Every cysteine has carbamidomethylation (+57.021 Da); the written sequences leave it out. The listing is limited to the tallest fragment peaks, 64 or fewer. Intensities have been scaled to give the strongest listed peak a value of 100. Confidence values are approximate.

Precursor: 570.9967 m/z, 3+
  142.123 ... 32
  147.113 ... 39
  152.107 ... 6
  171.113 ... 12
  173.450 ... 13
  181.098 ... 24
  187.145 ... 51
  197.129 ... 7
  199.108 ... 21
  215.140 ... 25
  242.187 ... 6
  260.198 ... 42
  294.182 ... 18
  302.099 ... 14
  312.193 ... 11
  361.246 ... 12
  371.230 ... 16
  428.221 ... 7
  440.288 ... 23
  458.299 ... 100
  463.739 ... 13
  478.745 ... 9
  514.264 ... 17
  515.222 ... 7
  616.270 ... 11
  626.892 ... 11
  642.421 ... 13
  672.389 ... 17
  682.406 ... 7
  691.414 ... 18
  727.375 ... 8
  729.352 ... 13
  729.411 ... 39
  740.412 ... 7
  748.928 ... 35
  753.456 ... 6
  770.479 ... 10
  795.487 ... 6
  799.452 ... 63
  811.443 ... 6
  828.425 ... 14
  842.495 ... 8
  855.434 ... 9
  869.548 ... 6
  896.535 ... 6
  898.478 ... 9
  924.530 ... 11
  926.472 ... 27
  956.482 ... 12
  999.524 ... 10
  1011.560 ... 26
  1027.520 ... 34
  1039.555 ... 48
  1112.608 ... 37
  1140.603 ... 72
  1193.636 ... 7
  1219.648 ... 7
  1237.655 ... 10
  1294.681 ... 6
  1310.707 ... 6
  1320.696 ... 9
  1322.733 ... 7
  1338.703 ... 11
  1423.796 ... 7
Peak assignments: 147.11 is y1 +K, 260.20 is y2 +I, 361.25 is y3 +T, 458.30 is y4 +P, 642.42 is y6 +AL, 770.48 is y7 +Q, 869.55 is y8 +V, 626.89 is y11^2 +NRI, 691.41 is y12^2 +E, 748.93 is y13^2 +D, 799.45 is y14^2 +T, 215.14 is b2 +IT, 729.35 is b6, 1140.60 is b10, 242.19 is y2-H2O, 440.29 is y4-H2O, 753.46 is y7-NH3, 682.41 is y12-H2O^2, 740.41 is y13-NH3^2, 197.13 is b2-H2O, 187.15 is a2, 1112.61 is a10, 171.11 is int PT-CO, 181.10 is int PT-H2O, 199.11 is int PT, 294.18 is int LPT-H2O, 312.19 is int LPT, 515.22 is int DENR
Top hit: ITDENRIVQALPTIK [near certain]
Elemental formula: C75H131N21O24 | Precursor error: +0.4 ppm | Matched intensity: 58% | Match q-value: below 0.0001 | Measured neutral mass: 1709.968 Da | Order not fixed by the main ion series: N5-R6

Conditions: Source organism: Fusobacterium nucleatum subsp. nucleatum ATCC 23726. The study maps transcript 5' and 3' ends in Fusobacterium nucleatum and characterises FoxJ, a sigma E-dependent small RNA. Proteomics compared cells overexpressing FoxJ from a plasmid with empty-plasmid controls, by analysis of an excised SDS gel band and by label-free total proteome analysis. Protease for the digest: trypsin. MS/MS on Orbitrap Fusion, fragmentation by HCD.